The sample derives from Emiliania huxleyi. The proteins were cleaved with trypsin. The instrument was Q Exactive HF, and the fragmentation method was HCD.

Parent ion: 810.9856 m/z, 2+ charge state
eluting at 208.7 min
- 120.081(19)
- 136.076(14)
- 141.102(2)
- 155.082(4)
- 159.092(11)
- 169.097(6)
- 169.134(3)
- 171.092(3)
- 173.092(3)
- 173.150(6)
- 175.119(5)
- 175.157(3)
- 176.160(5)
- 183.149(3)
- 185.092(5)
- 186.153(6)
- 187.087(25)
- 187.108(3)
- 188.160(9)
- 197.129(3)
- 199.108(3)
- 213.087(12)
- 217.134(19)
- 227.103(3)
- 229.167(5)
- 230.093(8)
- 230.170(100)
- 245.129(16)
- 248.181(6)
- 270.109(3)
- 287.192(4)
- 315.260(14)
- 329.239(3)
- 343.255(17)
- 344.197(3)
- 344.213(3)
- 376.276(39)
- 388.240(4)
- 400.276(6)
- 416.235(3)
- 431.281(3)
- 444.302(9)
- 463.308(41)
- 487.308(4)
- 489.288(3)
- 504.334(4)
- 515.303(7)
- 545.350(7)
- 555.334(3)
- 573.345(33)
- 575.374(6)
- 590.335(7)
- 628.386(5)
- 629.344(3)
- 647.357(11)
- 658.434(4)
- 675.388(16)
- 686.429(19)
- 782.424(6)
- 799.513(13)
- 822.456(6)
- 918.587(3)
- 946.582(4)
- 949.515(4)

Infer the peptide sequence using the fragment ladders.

The neutral mass calculated from the precursor m/z 810.9856 and charge 2+ is 1619.957 Da.

y ions, from the C-terminus, starting at water plus a proton (19.018):
y1 376.276: +357.258 = K(+229.16)
y2 463.308: +87.032 = S
y4 675.388: +212.080 = a gap that could be D + P
y5 822.456: +147.068 = F
MH+ exceeds the last y ion by 798.51, corresponding to an unassigned stretch

With a proton (1.007) as the starting point, the b ladder from the N-terminus reads:
b1 343.255: +342.248 = L/I with the terminal +229.16
b2 444.302: +101.047 = T
b3 573.345: +129.043 = E
b4 686.429: +113.084 = L/I
b5 799.513: +113.084 = L/I
b6 946.582: +147.069 = F

Combined: (+229.16)-LTELLF[212.080 Da]SK(+229.16). These steps give only the mass of each gap. L is written for L/I.

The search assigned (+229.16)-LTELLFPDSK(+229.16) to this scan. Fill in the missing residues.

The gap of 212.080 is PD, calculated 212.080.
Its calculated mass is 1619.954 Da, and the precursor gives 1619.957.

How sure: 99%
Ion assignments: 230.170 = intact tag, 463.308 = y2+, 376.276 = y1+, 573.345 = b3+, 120.081 = immonium F, 686.429 = b4+, 343.255 = b1+, 675.388 = y4+, 315.260 = a1+, 799.513 = b5+, 444.302 = b2+, 545.350 = a3+, 822.456 = y5+, 658.434 = a4+, 946.582 = b6+, 555.334 = b3-H2O+, 918.587 = a6+